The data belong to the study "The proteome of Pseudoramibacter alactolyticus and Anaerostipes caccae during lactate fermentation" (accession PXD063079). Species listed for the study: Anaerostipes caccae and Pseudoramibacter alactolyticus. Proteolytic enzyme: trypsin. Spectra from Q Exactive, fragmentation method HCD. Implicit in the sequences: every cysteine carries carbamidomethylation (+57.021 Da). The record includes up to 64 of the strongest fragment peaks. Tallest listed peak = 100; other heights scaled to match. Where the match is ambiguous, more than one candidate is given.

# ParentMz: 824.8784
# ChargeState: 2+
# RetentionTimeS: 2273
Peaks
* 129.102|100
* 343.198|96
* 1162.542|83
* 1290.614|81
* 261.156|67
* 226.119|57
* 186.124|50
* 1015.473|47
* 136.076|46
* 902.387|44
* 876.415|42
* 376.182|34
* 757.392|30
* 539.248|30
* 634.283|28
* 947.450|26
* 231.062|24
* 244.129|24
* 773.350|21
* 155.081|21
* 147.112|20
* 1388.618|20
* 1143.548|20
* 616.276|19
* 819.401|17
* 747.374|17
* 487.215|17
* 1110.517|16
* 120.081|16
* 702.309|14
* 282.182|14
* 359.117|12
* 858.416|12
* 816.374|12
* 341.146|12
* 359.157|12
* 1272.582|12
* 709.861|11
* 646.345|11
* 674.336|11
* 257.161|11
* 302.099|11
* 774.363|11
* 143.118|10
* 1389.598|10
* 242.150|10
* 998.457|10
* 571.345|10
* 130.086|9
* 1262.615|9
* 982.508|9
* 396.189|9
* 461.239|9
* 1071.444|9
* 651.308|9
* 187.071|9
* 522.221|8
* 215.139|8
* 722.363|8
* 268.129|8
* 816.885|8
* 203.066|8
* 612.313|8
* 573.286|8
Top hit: DDAGKFLEAYYDNK 0.99
Chemical formula: C74H105N17O26 | Precursor mass error: +0.4 ppm | Explained intensity: 64% | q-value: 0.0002 | Species: Anaerostipes caccae | Measured neutral mass: 1647.742 Da
Peak identities: 129.10 (y1-H2O), 1162.54 (y9), 261.16 (y2), 186.12 (internal-GK), 1015.47 (y8), 136.08 (imm. Y), 902.39 (y7), 876.42 (b8), 376.18 (y3), 539.25 (y4), 634.28 (b6), 947.45 (b9), 231.06 (b2), 244.13 (y2-NH3), 773.35 (y6), 147.11 (y1), 1388.62 (b12), 616.28 (b6-H2O), 747.37 (b7), 487.22 (b5), 1110.52 (b10), 120.08 (imm. F), 702.31 (y5), 359.12 (b4), 816.37 (precursor-NH3 2+), 359.16 (y3-NH3), 709.86 (y12 2+), 674.34 (y11 2+), 257.16 (internal-AGK), 302.10 (b3), 998.46 (y8-NH3), 130.09 (y1-NH3), 461.24 (internal-FLEA), 187.07 (internal-DA), 522.22 (y4-NH3), 203.07 (a2)